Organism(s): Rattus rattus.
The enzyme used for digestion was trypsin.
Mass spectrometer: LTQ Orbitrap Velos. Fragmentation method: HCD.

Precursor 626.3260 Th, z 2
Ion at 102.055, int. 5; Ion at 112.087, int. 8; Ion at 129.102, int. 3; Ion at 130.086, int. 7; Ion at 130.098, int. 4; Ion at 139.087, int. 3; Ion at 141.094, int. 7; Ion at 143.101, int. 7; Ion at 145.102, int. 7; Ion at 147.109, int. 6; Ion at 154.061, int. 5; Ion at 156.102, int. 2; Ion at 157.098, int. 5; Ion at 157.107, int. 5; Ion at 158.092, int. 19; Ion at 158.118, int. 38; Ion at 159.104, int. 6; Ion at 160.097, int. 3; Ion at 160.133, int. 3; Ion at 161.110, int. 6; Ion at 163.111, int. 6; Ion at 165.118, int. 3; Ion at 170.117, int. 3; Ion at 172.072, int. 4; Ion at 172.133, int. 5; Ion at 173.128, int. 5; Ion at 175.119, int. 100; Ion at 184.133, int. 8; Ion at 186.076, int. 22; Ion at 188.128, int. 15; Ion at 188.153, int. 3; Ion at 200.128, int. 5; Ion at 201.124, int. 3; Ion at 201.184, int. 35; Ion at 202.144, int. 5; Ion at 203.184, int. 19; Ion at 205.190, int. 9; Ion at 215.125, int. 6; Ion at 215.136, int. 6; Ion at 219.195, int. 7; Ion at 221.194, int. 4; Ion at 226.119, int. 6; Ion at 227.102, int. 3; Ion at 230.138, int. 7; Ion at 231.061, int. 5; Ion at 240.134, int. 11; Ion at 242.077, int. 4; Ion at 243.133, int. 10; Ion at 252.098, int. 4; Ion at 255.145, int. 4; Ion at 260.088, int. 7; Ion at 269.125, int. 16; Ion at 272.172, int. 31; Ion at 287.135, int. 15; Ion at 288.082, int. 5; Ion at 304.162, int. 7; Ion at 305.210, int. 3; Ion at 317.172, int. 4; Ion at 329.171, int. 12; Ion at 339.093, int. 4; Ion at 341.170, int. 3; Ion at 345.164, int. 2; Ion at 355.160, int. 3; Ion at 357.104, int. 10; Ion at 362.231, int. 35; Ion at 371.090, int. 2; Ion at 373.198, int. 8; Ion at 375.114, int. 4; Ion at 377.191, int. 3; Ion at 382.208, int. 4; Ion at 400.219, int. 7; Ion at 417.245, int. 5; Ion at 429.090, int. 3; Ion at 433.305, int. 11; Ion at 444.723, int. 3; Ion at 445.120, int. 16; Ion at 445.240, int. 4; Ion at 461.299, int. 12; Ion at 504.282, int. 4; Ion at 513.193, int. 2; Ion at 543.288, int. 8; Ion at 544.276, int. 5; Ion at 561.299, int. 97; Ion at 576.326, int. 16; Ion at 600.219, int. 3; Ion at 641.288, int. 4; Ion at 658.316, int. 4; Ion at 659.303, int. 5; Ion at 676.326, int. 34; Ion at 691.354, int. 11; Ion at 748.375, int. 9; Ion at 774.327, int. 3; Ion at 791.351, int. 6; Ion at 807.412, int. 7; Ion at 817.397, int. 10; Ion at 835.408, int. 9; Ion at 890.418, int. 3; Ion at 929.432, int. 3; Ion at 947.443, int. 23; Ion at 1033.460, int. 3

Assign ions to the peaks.
| m/z | ion |
|---|---|
| 175.119 | y1 +R |
| 304.162 | y2 +E |
| 417.245 | y3 +L |
| 504.282 | y4 +S |
| 561.299 | y5 +G |
| 676.326 | y6 +D |
| 791.351 | y7 +D |
| 890.418 | y8 +V |
| 362.231 | b1 +[iTRAQ8plex]-G |
| 461.299 | b2 +V |
| 576.326 | b3 +D |
| 691.354 | b4 +D |
| 748.375 | b5 +G |
| 835.408 | b6 +S |
| 157.107 | y1-H2O |
| 158.092 | y1-NH3 |
| 287.135 | y2-NH3 |
| 400.219 | y3-NH3 |
| 543.288 | y5-H2O |
| 544.276 | y5-NH3 |
| 658.316 | y6-H2O |
| 659.303 | y6-NH3 |
| 774.327 | y7-NH3 |
| 817.397 | b6-H2O |
| 433.305 | a2 |
| 807.412 | a6 |
| 173.128 | int(SL-CO) |
| 201.124 | int(SL) |
| 215.136 | int(LE-CO) |
| 231.061 | int(DD) |
| 242.077 | int(DGS-H2O) |
| 243.133 | int(LE) |
| 260.088 | int(DGS) |
| 288.082 | int(DDG) |
| 375.114 | int(DDGS) |
| 102.055 | imm E |
| 112.087 | imm R-NH3 |
| 305.210 | cleaved tag |

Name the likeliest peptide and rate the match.
- [iTRAQ8plex]-GVDDGSLER, 99%

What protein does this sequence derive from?
DENN domain containing 5B (Dennd5b, A0A8I5ZYN4, Rattus norvegicus), residues 1070 to 1078 (other genes whose proteins hold it: 1).

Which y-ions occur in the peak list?
y1, y2, y3, y4, y5, y6, y7 and y8.

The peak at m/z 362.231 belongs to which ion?
The peak at m/z 362.231 is assigned to b1, which represents the first residue (G), charge 1+.

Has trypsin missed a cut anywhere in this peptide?
No, none.